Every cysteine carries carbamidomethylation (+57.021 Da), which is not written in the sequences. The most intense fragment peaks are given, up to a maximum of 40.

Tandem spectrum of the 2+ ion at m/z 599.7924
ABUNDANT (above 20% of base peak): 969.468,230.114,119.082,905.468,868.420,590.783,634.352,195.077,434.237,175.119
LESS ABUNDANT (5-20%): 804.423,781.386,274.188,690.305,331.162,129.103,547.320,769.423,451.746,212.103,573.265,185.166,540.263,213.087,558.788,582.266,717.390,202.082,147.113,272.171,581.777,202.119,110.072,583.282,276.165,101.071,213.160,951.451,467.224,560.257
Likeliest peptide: TQTSM(ox)SLGTTR
Estimated probability: 0.99
Modified residues: oxidation on M5
Monoisotopic mass: 1197.5660 Da
Source protein: Mixed lineage kinase domain-like protein (MLKL, Q8NB16)
Location: 355-365
Neutral mass: 1197.570 Da
Order not fixed by the main ion series: T1-Q2, G8-T9
Ion assignments: 969.468: y9 | 230.114: b2 | 905.468: y9-CH4SO | 868.420: y8 | 590.783: precursor-H2O²⁺ | 634.352: y6 | 434.237: y4 | 175.119: y1 | 804.423: y8-CH4SO | 781.386: y7 | 331.162: b3 | 547.320: y5 | 212.103: b2-H2O | 540.263: y10-H2O²⁺ | 213.087: b2-NH3 | 717.390: y7-CH4SO | 202.119: a2 | 276.165: y2 | 101.071: imm. Q | 951.451: y9-H2O

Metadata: Source species: Homo sapiens. The sample: extract: multidrug inhibitor bead kinase enrichment; method: 2 m monolithic silica-C18 column, Q Exactive. Digested with trypsin. Fragment ions were generated by HCD.